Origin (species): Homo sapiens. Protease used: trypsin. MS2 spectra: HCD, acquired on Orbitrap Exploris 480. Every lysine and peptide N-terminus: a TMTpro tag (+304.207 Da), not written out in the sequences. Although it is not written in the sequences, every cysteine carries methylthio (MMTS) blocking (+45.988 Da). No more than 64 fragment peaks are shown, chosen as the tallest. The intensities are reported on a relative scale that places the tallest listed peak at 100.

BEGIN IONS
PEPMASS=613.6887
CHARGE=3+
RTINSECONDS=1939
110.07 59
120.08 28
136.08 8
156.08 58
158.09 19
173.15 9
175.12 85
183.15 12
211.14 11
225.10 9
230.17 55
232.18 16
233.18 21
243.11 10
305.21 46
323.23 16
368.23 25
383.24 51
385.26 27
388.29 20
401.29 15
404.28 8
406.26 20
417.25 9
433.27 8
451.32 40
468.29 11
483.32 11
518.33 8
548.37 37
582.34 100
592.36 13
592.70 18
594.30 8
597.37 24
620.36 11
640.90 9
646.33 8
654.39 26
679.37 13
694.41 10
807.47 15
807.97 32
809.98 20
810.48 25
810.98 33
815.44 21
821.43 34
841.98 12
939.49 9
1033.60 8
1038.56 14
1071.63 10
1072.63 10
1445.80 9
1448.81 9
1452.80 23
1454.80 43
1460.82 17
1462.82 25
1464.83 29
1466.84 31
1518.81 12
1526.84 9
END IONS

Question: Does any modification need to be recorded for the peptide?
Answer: Yes, this peptide has oxidation on M7.

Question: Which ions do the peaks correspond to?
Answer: 158.09 (y1-NH3), 175.12 (y1), 305.21 (tag ion), 368.23 (y3-NH3), 385.26 (y3), 468.29 (y4-CH4SO), 483.32 (b3++), 582.34 (y5-CH4SO), 592.36 (prec-CH4SO+++), 592.70 (prec-CH4SO+++ isotope), 597.37 (b5++), 646.33 (y5), 654.39 (b6++), 939.49 (y8-CH4SO), 1038.56 (y9-CH4SO)

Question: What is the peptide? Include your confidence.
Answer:
#1 KVELDNM(ox)PLR (confidence 98%)